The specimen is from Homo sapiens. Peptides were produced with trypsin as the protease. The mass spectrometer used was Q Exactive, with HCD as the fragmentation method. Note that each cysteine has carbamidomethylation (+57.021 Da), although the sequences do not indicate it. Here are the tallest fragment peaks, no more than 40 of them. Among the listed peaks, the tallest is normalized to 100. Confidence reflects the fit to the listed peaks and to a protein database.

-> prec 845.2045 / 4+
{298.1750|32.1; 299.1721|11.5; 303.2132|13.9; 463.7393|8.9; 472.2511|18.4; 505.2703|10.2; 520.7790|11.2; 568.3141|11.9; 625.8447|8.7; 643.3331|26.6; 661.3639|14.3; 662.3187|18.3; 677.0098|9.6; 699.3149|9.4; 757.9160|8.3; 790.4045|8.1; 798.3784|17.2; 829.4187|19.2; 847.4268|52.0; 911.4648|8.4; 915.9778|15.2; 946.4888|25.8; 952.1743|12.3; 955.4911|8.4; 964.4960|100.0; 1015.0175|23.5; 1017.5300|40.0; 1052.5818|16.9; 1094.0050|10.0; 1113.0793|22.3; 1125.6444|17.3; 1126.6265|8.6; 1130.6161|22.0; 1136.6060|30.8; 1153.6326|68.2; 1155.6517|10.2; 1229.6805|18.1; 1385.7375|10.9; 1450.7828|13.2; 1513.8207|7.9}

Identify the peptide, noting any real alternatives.
QGLYDRLPPLPVTPGMEGAGVVIAVGEGVSDRK
Certainty: 0.99

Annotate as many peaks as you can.
  298.18 int. PVT
  299.17 b3
  303.21 y2
  463.74 b8-NH3++
  472.25 b8++
  505.27 y4
  520.78 b9++
  568.31 b10-H2O++
  625.84 b11++
  643.33 y20+++
  661.36 y6
  677.01 y21+++
  790.40 y7
  829.42 b7-NH3
  847.43 y8
  915.98 y19++
  946.49 y9
  955.49 y20-H2O++
  964.50 y20++
  1015.02 y21++
  1017.53 y10
  1113.08 y23++
  1125.64 a10
  1130.62 y11
  1136.61 b10-NH3
  1153.63 b10
  1229.68 y12
  1450.78 b13
  1513.82 y16

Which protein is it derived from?
Synaptic vesicle membrane protein VAT-1 homolog (VAT1, Q99536), residues 97 to 129.

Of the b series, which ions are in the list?
b3, b8, b9, b10, b11 and b13.

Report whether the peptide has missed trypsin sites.
Count: 2. Location: after R6 and R32.